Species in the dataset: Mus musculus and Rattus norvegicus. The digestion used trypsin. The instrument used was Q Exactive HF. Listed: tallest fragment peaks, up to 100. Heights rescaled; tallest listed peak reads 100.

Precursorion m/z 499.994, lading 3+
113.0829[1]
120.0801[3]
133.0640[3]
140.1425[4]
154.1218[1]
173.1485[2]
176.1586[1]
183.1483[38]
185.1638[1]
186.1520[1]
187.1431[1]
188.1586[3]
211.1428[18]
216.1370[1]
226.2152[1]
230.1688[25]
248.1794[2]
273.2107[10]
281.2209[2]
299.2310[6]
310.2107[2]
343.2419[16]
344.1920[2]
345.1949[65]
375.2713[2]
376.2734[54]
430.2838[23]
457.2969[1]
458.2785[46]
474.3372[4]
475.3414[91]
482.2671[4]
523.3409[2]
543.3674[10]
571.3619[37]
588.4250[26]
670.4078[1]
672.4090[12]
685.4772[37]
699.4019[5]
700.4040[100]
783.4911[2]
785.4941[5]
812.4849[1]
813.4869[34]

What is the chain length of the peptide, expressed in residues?
Peptide length = 9 residues.

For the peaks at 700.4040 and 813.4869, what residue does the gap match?
Here the gap is 113.0829, a match for leucine or isoleucine (L/I) with its residue mass of 113.0841.

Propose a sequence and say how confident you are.
[+229.1629]-DLLELPIVK[+229.1629] (highly likely, 90%)

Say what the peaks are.
183.1483 is internal LP-CO | 211.1428 is internal LP | 230.1688 is intact tag | 310.2107 is internal PIV | 343.2419 is y4++ | 345.1949 is b1 | 376.2734 is y1 | 430.2838 is a2 | 458.2785 is b2 | 475.3414 is y2 | 543.3674 is a3 | 571.3619 is b3 | 588.4250 is y3 | 672.4090 is a4 | 685.4772 is y4 | 700.4040 is b4 | 785.4941 is a5 | 813.4869 is b5

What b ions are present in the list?
b1, b2, b3, b4 and b5.

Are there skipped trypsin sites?
The peptide contains none.

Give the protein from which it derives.
Nuclear pore complex protein Nup98-Nup96 (Nup98, P49793, Rattus norvegicus), residues 1258 to 1266.

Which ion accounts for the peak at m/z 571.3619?
m/z 571.3619 corresponds to b3, i.e. the first 3 residues (DLL), charge 1+.